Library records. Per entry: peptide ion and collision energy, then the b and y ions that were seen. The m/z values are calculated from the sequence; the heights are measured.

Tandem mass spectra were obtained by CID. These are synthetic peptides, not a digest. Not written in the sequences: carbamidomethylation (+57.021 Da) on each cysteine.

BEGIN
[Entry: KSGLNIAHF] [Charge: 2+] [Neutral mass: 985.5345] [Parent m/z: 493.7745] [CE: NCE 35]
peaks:
411.235 / 100% [b8 2+]; 858.447 / 56% [y8]; 684.404 / 50% [b7]; 303.145 / 27% [y2]; 771.415 / 15% [y7]
374.182 / 11% [y3]; 821.463 / 9% [b8]; 613.367 / 8% [b6]; 601.309 / 7% [y5]; 166.086 / 5% [y1]
487.266 / 4% [y4]; 216.134 / 3% [b2]; 386.240 / 2% [b4]; 429.727 / 2% [y8 2+]; 714.393 / 1% [y6]
END

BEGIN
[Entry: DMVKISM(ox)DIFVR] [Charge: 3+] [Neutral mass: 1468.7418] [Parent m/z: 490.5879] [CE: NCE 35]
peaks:
612.344 / 100% [y10 2+]; 421.256 / 50% [y3]; 562.810 / 20% [y9 2+]; 649.367 / 16% [y5]; 247.075 / 14% [b2]
468.712 / 14% [b8 2+]; 474.238 / 14% [b4]; 525.254 / 12% [b9 2+]; 411.198 / 7% [b7 2+]; 598.788 / 7% [b10 2+]
936.417 / 7% [b8]; 346.143 / 6% [b3]; 587.322 / 6% [b5]; 398.705 / 5% [y6 2+]; 175.119 / 4% [y1]
442.221 / 4% [y7 2+]; 274.187 / 3% [y2]; 294.165 / 3% [b5 2+]; 534.340 / 3% [y4]; 267.674 / 2% [y4 2+]
325.187 / 2% [y5 2+]; 498.763 / 2% [y8 2+]; 677.865 / 2% [y11 2+]; 821.390 / 2% [b7]; 211.132 / 1% [y3 2+]
337.681 / 1% [b6 2+]; 796.402 / 1% [y6]
END

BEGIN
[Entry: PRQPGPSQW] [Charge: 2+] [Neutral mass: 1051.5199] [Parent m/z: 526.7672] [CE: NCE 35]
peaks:
517.241 / 100% [y4]; 424.722 / 64% [b8 2+]; 671.315 / 38% [y6]; 382.220 / 34% [b3]; 848.437 / 22% [b8]
254.161 / 19% [b2]; 536.294 / 17% [b5]; 205.097 / 12% [y1]; 720.379 / 9% [b7]; 799.373 / 7% [y7]
333.156 / 5% [y2]; 317.177 / 4% [b6 2+]; 574.262 / 4% [y5]; 360.693 / 3% [b7 2+]; 479.272 / 3% [b4]
633.347 / 3% [b6]; 420.188 / 2% [y3]; 955.474 / 2% [y8]
END

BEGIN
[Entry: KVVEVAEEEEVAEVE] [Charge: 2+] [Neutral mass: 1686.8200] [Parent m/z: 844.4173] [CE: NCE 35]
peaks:
770.891 / 100% [b14 2+]; 721.357 / 48% [b13 2+]; 1312.663 / 45% [b12]; 656.835 / 44% [b12 2+]; 755.430 / 42% [b7]
626.387 / 24% [b6]; 804.362 / 23% [y7]; 1013.515 / 21% [b9]; 884.472 / 20% [b8]; 555.350 / 19% [b5]
675.320 / 15% [y6]; 1133.484 / 15% [y10]; 933.405 / 13% [y8]; 376.171 / 12% [y3]; 1062.447 / 10% [y9]
621.317 / 8% [b11 2+]; 1232.553 / 8% [y11]; 1441.706 / 7% [b13]; 456.282 / 6% [b4]; 1241.626 / 6% [b11]
327.239 / 5% [b3]; 447.209 / 5% [y4]; 1361.595 / 5% [y12]; 571.782 / 4% [b10 2+]; 1460.664 / 4% [y13]
442.740 / 2% [b8 2+]; 546.277 / 2% [y5]; 1142.558 / 2% [b10]; 1540.774 / 1% [b14]
END

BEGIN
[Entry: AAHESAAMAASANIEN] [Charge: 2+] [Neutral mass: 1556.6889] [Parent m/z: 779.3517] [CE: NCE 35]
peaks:
713.325 / 100% [b15 2+]; 647.299 / 89% [y6]; 911.404 / 88% [b10]; 840.367 / 56% [b9]; 1296.600 / 54% [b14]
769.330 / 34% [b8]; 718.337 / 32% [y7]; 638.289 / 29% [b7]; 998.436 / 29% [b11]; 648.804 / 27% [b14 2+]
560.267 / 24% [y5]; 1183.516 / 22% [b13]; 789.374 / 17% [y8]; 1069.473 / 17% [b12]; 743.833 / 16% [y15 2+]
920.414 / 16% [y9]; 489.230 / 13% [y4]; 567.252 / 13% [b6]; 592.262 / 11% [b13 2+]; 262.103 / 10% [y2]
375.187 / 7% [y3]; 991.451 / 7% [y10]; 535.240 / 6% [b12 2+]; 708.315 / 6% [y14 2+]; 496.215 / 4% [b5]
280.140 / 2% [b3]; 420.687 / 2% [b9 2+]; 1062.488 / 2% [y11]; 1425.643 / 2% [b15]; 1278.563 / 1% [y13]
END

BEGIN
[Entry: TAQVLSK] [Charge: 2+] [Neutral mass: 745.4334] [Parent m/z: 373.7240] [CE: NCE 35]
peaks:
574.356 / 100% [y5]; 173.092 / 34% [b2]; 446.297 / 25% [y4]; 234.145 / 12% [y2]; 347.229 / 9% [y3]
147.113 / 7% [y1]; 287.682 / 6% [y5 2+]; 513.303 / 6% [b5]; 645.393 / 6% [y6]; 301.151 / 5% [b3]
400.219 / 4% [b4]; 323.200 / 3% [y6 2+]; 600.335 / 2% [b6]
END

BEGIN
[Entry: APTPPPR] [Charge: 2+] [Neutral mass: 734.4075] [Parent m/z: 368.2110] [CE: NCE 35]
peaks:
466.277 / 100% [y4]; 284.166 / 73% [y5 2+]; 270.145 / 50% [b3]; 332.692 / 45% [y6 2+]; 567.325 / 45% [y5]
233.642 / 27% [y4 2+]; 169.097 / 18% [b2]; 175.119 / 9% [y1]; 272.172 / 5% [y2]
END

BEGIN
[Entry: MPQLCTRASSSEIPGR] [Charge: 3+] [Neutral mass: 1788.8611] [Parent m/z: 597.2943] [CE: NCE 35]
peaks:
829.918 / 100% [y15 2+]; 781.391 / 77% [y14 2+]; 717.362 / 56% [y13 2+]; 660.820 / 55% [y12 2+]; 580.805 / 23% [y11 2+]
442.277 / 17% [y4]; 571.320 / 12% [y5]; 329.193 / 11% [y3]; 523.250 / 11% [b9 2+]; 658.352 / 11% [y6]
745.384 / 11% [y7]; 566.766 / 9% [b10 2+]; 357.159 / 8% [b3]; 479.733 / 8% [b8 2+]; 674.803 / 8% [b12 2+]
731.321 / 8% [b6]; 832.416 / 8% [y8]; 444.215 / 6% [b7 2+]; 470.243 / 6% [b4]; 530.281 / 6% [y10 2+]
610.282 / 5% [b11 2+]; 229.101 / 3% [b2]; 452.230 / 3% [y9 2+]; 630.274 / 3% [b5]; 779.871 / 3% [b14 2+]
808.382 / 3% [b15 2+]; 903.453 / 3% [y9]; 416.712 / 2% [y8 2+]
END

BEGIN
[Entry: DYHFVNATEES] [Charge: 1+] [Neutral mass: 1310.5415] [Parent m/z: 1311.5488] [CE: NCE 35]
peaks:
1206.506 / 100% [b10]; 847.373 / 48% [b7]; 1077.464 / 38% [b9]; 662.293 / 35% [b5]; 1033.458 / 27% [y9]
1196.522 / 23% [y10]; 563.225 / 22% [b4]; 948.421 / 19% [b8]; 776.336 / 18% [b6]; 416.156 / 10% [b3]
896.400 / 4% [y8]; 749.331 / 3% [y7]
END

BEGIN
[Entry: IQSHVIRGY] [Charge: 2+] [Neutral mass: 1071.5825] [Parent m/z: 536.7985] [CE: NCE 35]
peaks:
831.447 / 100% [y7]; 416.227 / 44% [y7 2+]; 508.288 / 44% [y4]; 446.262 / 28% [b8 2+]; 607.356 / 28% [y5]
744.415 / 26% [y6]; 242.150 / 21% [b2]; 395.204 / 21% [y3]; 417.751 / 20% [b7 2+]; 565.309 / 20% [b5]
480.257 / 17% [y8 2+]; 678.393 / 14% [b6]; 372.711 / 13% [y6 2+]; 466.241 / 9% [b4]; 182.081 / 7% [y1]
329.182 / 5% [b3]; 283.158 / 4% [b5 2+]; 891.516 / 4% [b8]; 959.506 / 3% [y8]; 239.103 / 2% [y2]
254.648 / 2% [y4 2+]
END

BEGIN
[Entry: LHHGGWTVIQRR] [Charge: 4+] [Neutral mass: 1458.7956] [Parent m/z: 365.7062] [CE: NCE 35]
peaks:
449.578 / 100% [y11 3+]; 386.743 / 60% [y6 2+]; 403.892 / 26% [y10 3+]; 336.219 / 21% [y5 2+]; 479.783 / 20% [y7 2+]
331.220 / 17% [y2]; 344.669 / 16% [b6 2+]; 251.150 / 13% [b2]; 286.685 / 9% [y4 2+]; 388.209 / 9% [b3]
130.075 / 8% [b3 3+]; 536.804 / 8% [y9 2+]; 605.334 / 7% [y10 2+]; 508.293 / 6% [y8 2+]; 445.231 / 5% [b4]
320.191 / 4% [y7 3+]; 395.193 / 4% [b7 2+]; 194.608 / 3% [b3 2+]; 251.630 / 3% [b5 2+]; 258.164 / 3% [y6 3+]
502.252 / 3% [b5]; 175.119 / 2% [y1]; 223.119 / 2% [b4 2+]; 459.279 / 1% [y3]
END

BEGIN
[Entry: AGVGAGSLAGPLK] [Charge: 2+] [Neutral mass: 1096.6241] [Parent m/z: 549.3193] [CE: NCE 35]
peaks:
742.446 / 100% [y8]; 870.504 / 78% [y10]; 485.308 / 73% [y5]; 414.271 / 48% [y4]; 685.424 / 28% [y7]
356.193 / 27% [b5]; 813.483 / 26% [y9]; 684.367 / 20% [b9]; 357.250 / 14% [y3]; 598.392 / 13% [y6]
951.526 / 10% [b12]; 228.134 / 8% [b3]; 513.801 / 8% [y12 2+]; 741.389 / 8% [b10]; 285.156 / 7% [b4]
613.330 / 7% [b8]; 435.756 / 6% [y10 2+]; 413.214 / 4% [b6]; 500.246 / 2% [b7]; 969.573 / 1% [y11]
END